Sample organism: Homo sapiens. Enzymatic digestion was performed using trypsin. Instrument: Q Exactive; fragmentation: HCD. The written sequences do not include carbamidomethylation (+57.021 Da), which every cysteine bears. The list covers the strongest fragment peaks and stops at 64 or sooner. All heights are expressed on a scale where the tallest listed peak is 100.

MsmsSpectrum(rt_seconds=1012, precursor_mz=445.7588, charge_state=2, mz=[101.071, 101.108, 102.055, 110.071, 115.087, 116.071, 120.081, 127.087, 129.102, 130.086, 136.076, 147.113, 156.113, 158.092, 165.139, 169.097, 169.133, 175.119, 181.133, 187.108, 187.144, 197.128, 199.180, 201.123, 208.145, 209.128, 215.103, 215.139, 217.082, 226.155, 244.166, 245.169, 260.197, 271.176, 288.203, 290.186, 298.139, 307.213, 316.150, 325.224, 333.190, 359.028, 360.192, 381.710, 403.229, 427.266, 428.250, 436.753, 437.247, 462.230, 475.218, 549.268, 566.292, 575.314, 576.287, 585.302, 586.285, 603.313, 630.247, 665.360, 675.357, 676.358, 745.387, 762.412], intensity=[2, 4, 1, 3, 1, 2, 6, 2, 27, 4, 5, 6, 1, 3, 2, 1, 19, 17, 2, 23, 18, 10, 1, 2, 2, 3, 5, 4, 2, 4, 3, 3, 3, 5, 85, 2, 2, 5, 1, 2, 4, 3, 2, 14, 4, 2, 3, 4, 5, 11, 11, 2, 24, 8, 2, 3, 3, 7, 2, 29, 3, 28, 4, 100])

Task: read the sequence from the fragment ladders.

A neutral mass of 889.503 Da follows from the precursor at m/z 445.7588 with charge 2+.

The y ions, taken from the C-terminus, build up from water plus a proton (19.018):
y1 175.119: +156.101 = R
y2 288.203: +113.084 = L/I
y3 403.229: +115.026 = D
y4 566.292: +163.063 = Y
y5 665.360: +99.068 = V
y6 762.412: +97.052 = P
Taking the last y ion from MH+ leaves 128.10 = K

b ions in order from the N-terminus, measured from a proton (1.007):
b2 226.155: +225.148 = possibly K + P (order not shown)
b3 325.224: +99.069 = V
b5 603.313: +278.089 = possibly D + Y, or F + M, or M + M(+15.99) (order not shown)
What is left from the last b ion to MH+ less water: 269.19 = possibly L/I + R (order not shown)

With a calculated mass of 889.502 Da, KPVYDLR is the matched peptide. Caveat: nothing in these steps tells L from I.

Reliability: 0.99
Interpreted peaks: 101.108 = a1; 136.076 = imm. Y; 158.092 = y1-NH3; 169.133 = internal-PV-CO; 175.119 = y1; 197.128 = internal-PV; 208.145 = b2-H2O; 209.128 = b2-NH3; 226.155 = b2; 271.176 = y2-NH3; 288.203 = y2; 307.213 = b3-H2O; 325.224 = b3; 360.192 = internal-PVY; 381.710 = y6++; 403.229 = y3; 436.753 = precursor-H2O++; 437.247 = precursor-NH3++; 475.218 = internal-PVYD; 549.268 = y4-NH3; 566.292 = y4; 575.314 = a5; 585.302 = b5-H2O; 586.285 = b5-NH3; 603.313 = b5; 665.360 = y5; 745.387 = y6-NH3; 762.412 = y6